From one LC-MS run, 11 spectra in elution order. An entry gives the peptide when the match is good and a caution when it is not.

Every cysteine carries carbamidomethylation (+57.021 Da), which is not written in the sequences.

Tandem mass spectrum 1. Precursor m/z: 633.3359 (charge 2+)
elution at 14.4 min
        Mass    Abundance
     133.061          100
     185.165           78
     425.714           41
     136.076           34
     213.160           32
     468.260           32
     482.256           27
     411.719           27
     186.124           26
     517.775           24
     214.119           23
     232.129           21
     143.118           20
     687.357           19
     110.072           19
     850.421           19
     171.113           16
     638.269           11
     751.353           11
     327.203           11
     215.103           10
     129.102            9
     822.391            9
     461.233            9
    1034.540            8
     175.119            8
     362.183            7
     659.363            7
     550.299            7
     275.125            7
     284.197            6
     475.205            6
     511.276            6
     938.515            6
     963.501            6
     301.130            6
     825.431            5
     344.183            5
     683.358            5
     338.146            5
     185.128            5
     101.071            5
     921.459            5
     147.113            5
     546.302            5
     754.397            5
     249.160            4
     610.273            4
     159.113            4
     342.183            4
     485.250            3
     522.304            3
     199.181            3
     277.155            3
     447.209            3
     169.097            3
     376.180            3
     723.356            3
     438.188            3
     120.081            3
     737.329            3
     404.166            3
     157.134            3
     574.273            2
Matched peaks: 110.07 H immonium, 133.06 y1, 136.08 Y immonium, 143.12 internal VA-CO, 157.13 internal IA-CO, 171.11 internal VA, 185.13 internal IA, 185.17 a2, 213.16 b2, 215.10 y2-NH3, 232.13 y2, 249.16 internal YI-CO, 275.13 internal HH, 277.16 internal YI, 284.20 b3, 301.13 internal HY, 338.15 internal AEH, 344.18 b6^2+, 404.17 internal EHH, 425.71 b7^2+, 438.19 internal HHY, 475.21 internal AEHH, 482.26 b8^2+, 485.25 internal HYIA, 517.78 b9^2+, 522.30 a5, 550.30 b5, 659.36 a6, 687.36 b6, 850.42 b7, 963.50 b8, 1034.54 b9
Candidates:
1) LVAEHHYIAVN, probability 99%
Mods: none
Bond coverage: 8 of 10
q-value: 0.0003
Another precursor seems to contribute: NVIIAAHGNSLR (2+), giving 175.12 y1, 214.12 b2, 327.20 b3, 546.30 y5, 683.36 y6, 754.40 y7, 825.43 y8, 938.52 y9

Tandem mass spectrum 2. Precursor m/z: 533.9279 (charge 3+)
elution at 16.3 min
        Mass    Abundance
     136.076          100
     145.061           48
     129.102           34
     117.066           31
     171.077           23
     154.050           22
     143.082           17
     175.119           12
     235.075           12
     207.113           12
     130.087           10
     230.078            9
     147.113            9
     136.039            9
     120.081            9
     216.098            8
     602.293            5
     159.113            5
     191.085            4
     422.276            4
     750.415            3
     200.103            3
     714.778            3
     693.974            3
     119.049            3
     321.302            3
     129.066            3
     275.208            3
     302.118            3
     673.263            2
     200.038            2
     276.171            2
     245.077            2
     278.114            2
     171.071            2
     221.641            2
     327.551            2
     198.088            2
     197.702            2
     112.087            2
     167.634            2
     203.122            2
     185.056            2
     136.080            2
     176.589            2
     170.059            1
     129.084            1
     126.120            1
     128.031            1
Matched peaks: 117.07 a2, 120.08 F immonium, 129.07 internal GA, 129.10 y1-H2O, 130.09 y1-NH3, 136.08 Y immonium, 145.06 b2, 147.11 y1, 198.09 b3-H2O, 200.10 internal AQ, 216.10 b3, 230.08 internal ND, 245.08 internal DE, 275.21 y2, 276.17 internal FK, 278.11 internal YN, 422.28 y3, 750.42 y6
Candidates:
1) SGAYNDEIEAQFKK, probability 90%
Mods: none
Bond coverage: 6 of 13
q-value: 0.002

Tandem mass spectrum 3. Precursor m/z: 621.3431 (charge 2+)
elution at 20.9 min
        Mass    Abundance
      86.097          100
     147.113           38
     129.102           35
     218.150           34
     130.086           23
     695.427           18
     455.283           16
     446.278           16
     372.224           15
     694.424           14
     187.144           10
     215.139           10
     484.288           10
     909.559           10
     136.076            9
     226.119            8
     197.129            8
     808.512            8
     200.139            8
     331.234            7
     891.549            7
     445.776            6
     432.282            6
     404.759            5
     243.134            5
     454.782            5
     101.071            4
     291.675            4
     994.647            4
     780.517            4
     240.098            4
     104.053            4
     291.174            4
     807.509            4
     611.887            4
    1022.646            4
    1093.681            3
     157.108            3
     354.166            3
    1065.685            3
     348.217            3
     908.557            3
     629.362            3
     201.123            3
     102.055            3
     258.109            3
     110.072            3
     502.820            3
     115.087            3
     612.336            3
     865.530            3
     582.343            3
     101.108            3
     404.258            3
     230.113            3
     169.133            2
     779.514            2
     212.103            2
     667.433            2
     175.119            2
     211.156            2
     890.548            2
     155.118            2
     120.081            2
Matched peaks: 86.10 L/I immonium, 101.07 a1, 101.11 K immonium, 102.06 E immonium, 129.10 y1-H2O, 130.09 y1-NH3, 147.11 y1, 230.11 a2, 240.10 b2-H2O, 258.11 b2, 354.17 b3-NH3, 372.22 y3, 612.34 parent-H2O^2+, 629.36 y6
Candidates:
1) QELEISGLPQK, probability 90%
Mods: none
Bond coverage: 4 of 10
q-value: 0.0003
Another precursor seems to contribute: RVVEPLITLAK (2+), giving 218.15 y2, 331.23 y3, 432.28 y4, 484.29 b4, 694.42 b6, 807.51 b7, 908.56 b8

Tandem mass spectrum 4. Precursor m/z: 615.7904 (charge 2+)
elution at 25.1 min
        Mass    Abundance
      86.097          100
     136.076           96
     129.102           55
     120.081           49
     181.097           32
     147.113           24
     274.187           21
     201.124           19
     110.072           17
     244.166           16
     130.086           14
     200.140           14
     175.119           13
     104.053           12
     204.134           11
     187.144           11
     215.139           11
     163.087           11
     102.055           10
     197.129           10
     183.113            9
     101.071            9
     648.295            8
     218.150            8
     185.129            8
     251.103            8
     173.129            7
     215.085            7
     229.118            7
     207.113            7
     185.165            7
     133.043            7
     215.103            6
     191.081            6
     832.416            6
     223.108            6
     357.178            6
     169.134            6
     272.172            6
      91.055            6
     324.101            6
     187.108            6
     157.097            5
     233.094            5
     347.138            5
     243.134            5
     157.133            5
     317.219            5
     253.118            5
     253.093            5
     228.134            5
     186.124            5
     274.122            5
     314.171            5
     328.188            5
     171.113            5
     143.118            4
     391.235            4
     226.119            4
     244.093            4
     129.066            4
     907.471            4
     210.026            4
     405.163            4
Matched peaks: 86.10 L/I immonium, 104.05 M immonium, 129.10 y1-H2O, 130.09 y1-NH3, 133.04 C(cam) immonium, 136.08 Y immonium, 147.11 y1, 186.12 y2-H2O, 187.11 y2-NH3, 204.13 y2, 317.22 y3, 324.10 b2, 347.14 internal CSV, 405.16 internal CLM, 907.47 y8
Candidates:
1) YCSVCLMLGK, probability 90%
Mods: only the fixed ones
Bond coverage: 4 of 9
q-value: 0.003

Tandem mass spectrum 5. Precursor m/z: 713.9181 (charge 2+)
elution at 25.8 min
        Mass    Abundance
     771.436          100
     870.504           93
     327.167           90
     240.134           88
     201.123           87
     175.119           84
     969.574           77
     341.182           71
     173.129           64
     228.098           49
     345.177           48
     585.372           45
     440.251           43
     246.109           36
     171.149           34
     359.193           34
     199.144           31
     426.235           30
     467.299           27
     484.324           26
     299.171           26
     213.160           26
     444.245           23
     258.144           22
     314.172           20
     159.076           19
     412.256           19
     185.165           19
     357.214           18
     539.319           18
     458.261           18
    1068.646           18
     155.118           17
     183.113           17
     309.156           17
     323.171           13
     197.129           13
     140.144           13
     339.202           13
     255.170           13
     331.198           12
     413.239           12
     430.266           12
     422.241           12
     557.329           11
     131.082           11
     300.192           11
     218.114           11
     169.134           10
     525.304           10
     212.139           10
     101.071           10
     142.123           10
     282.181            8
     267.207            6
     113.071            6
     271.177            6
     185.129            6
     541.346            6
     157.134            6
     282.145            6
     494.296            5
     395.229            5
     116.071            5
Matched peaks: 131.08 internal GT-CO, 159.08 internal GT, 169.13 internal PV-CO, 171.15 internal VV-CO, 173.13 a2, 175.12 y1, 183.11 b2-H2O, 185.17 internal VL-CO, 197.13 internal PV, 199.14 internal VV, 201.12 b2, 213.16 internal VL, 228.10 internal SGT-H2O, 240.13 b3-H2O, 246.11 internal SGT, 258.14 b3, 271.18 y2-NH3, 282.18 internal TVV-H2O, 300.19 internal TVV, 331.20 a4, 341.18 b4-H2O, 345.18 internal SGTV, 357.21 internal GTVV, 359.19 b4, 430.27 a5, 440.25 b5-H2O, 458.26 b5, 467.30 y4-NH3, 484.32 y4, 539.32 b6-H2O, 557.33 b6, 585.37 y5, 771.44 y7, 870.50 y8, 969.57 y9, 1068.65 y10
Candidates:
1) LSGTVVVGETPVLR, probability 99%
Mods: none
Bond coverage: 9 of 13
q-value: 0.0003

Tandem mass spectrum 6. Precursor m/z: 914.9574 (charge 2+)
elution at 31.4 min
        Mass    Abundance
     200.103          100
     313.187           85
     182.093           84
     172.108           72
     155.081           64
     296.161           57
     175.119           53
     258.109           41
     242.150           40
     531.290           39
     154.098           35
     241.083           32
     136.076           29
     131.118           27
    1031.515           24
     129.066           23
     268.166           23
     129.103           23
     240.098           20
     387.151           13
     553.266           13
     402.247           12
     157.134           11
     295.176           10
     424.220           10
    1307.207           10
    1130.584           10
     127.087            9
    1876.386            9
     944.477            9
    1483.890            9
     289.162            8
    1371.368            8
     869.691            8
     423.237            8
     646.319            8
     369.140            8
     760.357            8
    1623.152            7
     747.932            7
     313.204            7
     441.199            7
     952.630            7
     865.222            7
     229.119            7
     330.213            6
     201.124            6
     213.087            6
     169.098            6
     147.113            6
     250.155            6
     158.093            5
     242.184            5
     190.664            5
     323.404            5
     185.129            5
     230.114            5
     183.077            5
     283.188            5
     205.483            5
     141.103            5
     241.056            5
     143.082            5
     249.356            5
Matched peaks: 157.13 internal AI-CO, 158.09 y1-NH3, 172.11 a2, 175.12 y1, 182.09 b2-H2O, 183.08 b2-NH3, 185.13 internal AI, 200.10 b2, 201.12 internal EV-CO, 229.12 internal EV, 230.11 internal QE-CO, 240.10 internal QE-H2O, 242.15 internal IQ, 258.11 internal QE, 289.16 y2, 295.18 b3-H2O, 296.16 b3-NH3, 313.19 b3, 369.14 internal QEE-H2O, 387.15 internal QEE, 402.25 y3, 423.24 b4-H2O, 424.22 b4-NH3, 531.29 y4, 553.27 b5-NH3, 646.32 y5, 760.36 y6, 944.48 y8, 1031.52 y9, 1130.58 y10
Candidates:
1) QAIQEEVSALNDELNR, probability 99%
Mods: none
Bond coverage: 11 of 15
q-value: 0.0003

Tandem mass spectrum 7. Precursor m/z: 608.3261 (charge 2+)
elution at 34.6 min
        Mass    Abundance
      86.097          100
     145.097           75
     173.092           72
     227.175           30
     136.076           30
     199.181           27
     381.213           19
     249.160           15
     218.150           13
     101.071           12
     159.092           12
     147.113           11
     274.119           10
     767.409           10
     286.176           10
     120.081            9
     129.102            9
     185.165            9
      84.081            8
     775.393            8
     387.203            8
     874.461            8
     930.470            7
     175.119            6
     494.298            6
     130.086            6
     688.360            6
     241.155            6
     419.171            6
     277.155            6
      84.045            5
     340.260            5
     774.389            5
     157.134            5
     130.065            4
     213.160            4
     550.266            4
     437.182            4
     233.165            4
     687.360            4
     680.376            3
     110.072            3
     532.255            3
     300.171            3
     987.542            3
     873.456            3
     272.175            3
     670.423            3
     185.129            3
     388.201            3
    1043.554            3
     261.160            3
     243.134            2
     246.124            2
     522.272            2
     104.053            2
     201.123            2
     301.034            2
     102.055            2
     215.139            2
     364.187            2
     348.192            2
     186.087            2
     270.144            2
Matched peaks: 84.08 K-NH3 immonium, 86.10 L/I immonium, 129.10 y1-H2O, 130.09 y1-NH3, 136.08 Y immonium, 145.10 a2, 147.11 y1, 157.13 internal AL-CO, 159.09 W immonium, 173.09 b2, 185.13 internal AL, 201.12 y2-NH3, 218.15 y2, 246.12 internal SW-CO, 249.16 internal LY-CO, 272.18 internal WL-CO, 274.12 internal SW, 277.16 internal LY, 286.18 b3, 300.17 internal WL, 348.19 internal ALY, 364.19 y3-NH3, 381.21 y3, 387.20 internal SWL, 419.17 internal YSW-H2O, 437.18 internal YSW, 494.30 y4, 550.27 internal LYSW, 680.38 y5, 767.41 y6, 930.47 y7, 1043.55 y8
Candidates:
1) TALYSWLYAK, probability 99%
Mods: none
Bond coverage: 8 of 9
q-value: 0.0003
Another precursor seems to contribute: LLIVSPWTQR (2+), giving 175.12 y1, 227.18 b2, 340.26 b3, 687.36 y5, 774.39 y6, 873.46 y7

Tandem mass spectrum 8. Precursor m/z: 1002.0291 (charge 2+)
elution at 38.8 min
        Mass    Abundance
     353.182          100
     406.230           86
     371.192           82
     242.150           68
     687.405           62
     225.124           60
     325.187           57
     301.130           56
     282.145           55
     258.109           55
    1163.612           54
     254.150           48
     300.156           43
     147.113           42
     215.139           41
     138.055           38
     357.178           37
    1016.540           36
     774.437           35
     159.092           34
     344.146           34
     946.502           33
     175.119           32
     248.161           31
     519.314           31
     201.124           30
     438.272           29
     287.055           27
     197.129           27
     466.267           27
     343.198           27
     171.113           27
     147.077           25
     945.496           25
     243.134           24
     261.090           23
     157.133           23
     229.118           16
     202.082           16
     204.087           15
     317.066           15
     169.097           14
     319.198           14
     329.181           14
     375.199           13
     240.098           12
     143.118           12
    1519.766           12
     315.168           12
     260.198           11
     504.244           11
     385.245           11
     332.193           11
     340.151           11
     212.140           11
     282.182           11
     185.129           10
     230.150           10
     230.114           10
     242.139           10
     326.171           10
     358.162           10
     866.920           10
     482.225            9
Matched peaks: 143.12 internal LG-CO, 147.11 y1, 157.13 internal AI-CO, 169.10 internal PA, 171.11 internal LG, 185.13 internal AI, 201.12 internal IS, 202.08 internal NS, 215.14 a2, 225.12 b2-H2O, 229.12 internal EV, 230.11 internal QE-CO, 230.15 y2-H2O, 240.10 internal QE-H2O, 242.15 internal IQ, 243.13 b2, 248.16 y2, 258.11 internal QE, 282.15 b3-H2O, 282.18 internal PAI, 300.16 b3, 319.20 y3, 343.20 a4, 353.18 b4-H2O, 357.18 internal QEV, 371.19 b4, 406.23 y4, 466.27 b5-H2O, 504.24 internal QEVF, 519.31 y5, 687.41 y7, 774.44 y8, 945.50 y10, 1016.54 y11, 1163.61 y12, 1519.77 y15
Candidates:
1) ELGAIQEVFAGNSPAISATK, probability 99%
Mods: none
Bond coverage: 14 of 19
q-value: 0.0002

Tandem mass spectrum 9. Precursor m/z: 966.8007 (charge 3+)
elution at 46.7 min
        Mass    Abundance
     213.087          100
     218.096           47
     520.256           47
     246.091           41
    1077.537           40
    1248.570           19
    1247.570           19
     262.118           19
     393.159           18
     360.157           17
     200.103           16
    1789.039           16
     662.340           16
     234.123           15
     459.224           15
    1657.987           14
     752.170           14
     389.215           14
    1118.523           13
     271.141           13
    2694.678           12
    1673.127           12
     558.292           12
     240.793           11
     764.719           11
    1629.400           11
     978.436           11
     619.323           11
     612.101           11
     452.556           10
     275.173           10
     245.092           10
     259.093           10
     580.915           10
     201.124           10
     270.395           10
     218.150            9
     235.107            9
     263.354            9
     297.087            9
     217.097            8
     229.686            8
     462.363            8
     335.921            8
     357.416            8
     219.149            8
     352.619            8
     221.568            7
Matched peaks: 201.12 y2-NH3, 218.10 a2, 218.15 y2, 246.09 b2, 275.17 y3, 360.16 internal PDF, 389.22 y4, 393.16 b3, 459.22 internal PDFV, 520.26 y5, 558.29 internal PDFVV, 619.32 y6, 662.34 b5, 1077.54 y10, 1118.52 b9, 1247.57 b10, 1248.57 b10 isotope
Candidates:
1) NMFIRPTEEELANFEPDFVVMNGAK, probability 90%
Mods: none
Bond coverage: 11 of 24
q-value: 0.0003

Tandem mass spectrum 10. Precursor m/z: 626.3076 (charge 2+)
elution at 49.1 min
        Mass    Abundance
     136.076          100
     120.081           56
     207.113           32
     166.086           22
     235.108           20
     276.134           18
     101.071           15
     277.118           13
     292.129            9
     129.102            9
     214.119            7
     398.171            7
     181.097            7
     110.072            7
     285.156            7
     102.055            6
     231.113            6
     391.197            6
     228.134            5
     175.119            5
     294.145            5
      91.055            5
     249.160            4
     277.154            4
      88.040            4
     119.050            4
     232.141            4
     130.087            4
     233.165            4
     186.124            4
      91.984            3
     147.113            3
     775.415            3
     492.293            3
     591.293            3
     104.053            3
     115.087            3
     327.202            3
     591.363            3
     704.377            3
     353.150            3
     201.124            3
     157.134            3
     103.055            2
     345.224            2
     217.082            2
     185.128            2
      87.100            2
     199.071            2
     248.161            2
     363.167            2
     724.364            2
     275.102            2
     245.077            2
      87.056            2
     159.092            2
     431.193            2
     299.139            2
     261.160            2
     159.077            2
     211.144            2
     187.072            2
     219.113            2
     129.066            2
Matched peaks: 87.06 N immonium, 101.07 Q immonium, 120.08 F immonium, 136.08 Y immonium, 166.09 y1, 186.12 internal NV-CO, 207.11 a2, 214.12 internal NV, 228.13 internal LN, 235.11 b2, 249.16 internal YL-CO, 276.13 y2-H2O, 277.12 y2-NH3, 277.15 internal YL, 285.16 internal NVA, 292.13 internal YQ, 294.15 y2, 327.20 internal LNV, 363.17 internal AYQ, 391.20 internal YLN, 398.17 b3, 724.36 b6
Candidates:
1) AYYLNVAYQF, probability 99%
Mods: none
Bond coverage: 5 of 9
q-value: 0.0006

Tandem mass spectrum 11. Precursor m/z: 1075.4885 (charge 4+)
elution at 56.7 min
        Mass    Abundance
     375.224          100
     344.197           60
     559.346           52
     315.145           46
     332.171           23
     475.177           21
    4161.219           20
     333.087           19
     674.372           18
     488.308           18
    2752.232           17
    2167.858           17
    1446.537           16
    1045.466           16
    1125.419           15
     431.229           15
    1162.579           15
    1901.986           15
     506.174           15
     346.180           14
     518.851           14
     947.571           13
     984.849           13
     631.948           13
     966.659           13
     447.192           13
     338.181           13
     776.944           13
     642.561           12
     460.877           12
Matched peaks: 315.15 b3, 333.09 internal CGD, 346.18 internal TLM, 375.22 y3, 431.23 internal LMVS, 475.18 b4, 488.31 y4, 559.35 y5, 674.37 y6
Candidates:
1) AGWCGDYNEASSFLTLMVSNNTTGGLHYQSAEYDAIIDK, probability 60%
2) anything else, probability 40%

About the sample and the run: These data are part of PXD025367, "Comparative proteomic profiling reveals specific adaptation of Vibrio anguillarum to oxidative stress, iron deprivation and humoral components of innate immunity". Biological source: Vibrio anguillarum. The study examines how the fish pathogen Vibrio anguillarum adapts its proteome to conditions mimicking vibriosis: growth phase, oxidative stress, iron limitation and exposure to salmon serum (complement). Cell pellets and secretomes were profiled by label-free proteomics. Cleaved with trypsin. Fragmentation was carried out by HCD, with Q Exactive as the instrument.